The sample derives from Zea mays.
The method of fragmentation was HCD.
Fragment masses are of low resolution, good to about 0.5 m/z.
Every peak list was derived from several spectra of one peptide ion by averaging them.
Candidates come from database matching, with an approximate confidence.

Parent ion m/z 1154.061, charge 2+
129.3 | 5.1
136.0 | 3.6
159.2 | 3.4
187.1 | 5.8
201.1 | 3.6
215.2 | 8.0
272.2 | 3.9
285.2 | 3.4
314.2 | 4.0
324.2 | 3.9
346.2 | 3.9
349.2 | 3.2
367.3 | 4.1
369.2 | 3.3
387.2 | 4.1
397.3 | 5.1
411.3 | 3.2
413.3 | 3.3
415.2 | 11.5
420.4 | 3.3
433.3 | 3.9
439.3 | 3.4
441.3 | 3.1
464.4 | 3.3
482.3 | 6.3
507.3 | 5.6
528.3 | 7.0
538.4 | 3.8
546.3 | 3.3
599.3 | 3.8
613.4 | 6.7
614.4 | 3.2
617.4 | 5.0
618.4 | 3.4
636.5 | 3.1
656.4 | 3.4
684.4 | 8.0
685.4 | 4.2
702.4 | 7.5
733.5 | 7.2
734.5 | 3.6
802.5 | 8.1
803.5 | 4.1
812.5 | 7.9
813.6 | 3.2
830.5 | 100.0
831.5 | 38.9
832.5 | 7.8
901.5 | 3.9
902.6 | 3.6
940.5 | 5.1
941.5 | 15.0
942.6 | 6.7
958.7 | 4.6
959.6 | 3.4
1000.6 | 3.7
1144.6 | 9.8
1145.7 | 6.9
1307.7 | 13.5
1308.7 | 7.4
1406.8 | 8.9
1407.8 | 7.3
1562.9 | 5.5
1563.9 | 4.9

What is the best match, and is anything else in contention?
DVMSLAQGVVYWQPPESAMAK
Est. probability: 99%

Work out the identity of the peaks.
129.3 is y1-H2O; 159.2 is Imm-W; 187.1 is a2; 215.2 is b2; 346.2 is b3; 349.2 is y3; 415.2 is b4-H2O; 420.4 is y4; 433.3 is b4; 507.3 is y5; 528.3 is b5-H2O; 546.3 is b5; 599.3 is b6-H2O; 617.4 is b6; 636.5 is y6; 733.5 is y7; 734.5 is y7 isotope; 802.5 is b8; 803.5 is b8 isotope; 812.5 is y8-H2O; 813.6 is y8-H2O isotope; 830.5 is y8; 831.5 is y8 isotope; 901.5 is b9; 940.5 is y9-H2O; 941.5 is y9-NH3; 942.6 is y9-NH3 isotope; 958.7 is y9; 959.6 is y9 isotope; 1000.6 is b10; 1144.6 is y10; 1307.7 is y11; 1308.7 is y11 isotope; 1406.8 is y12; 1407.8 is y12 isotope; 1562.9 is y14; 1563.9 is y14 isotope

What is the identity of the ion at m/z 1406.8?
The peak at m/z 1406.8 is y12: the last 12 residues (VYWQPPESAMAK), charge 1+.

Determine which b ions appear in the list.
b2, b3, b4, b5, b6, b8, b9 and b10.

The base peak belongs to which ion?
m/z 830.5: y8, the last 8 residues (PPESAMAK), charge 1+.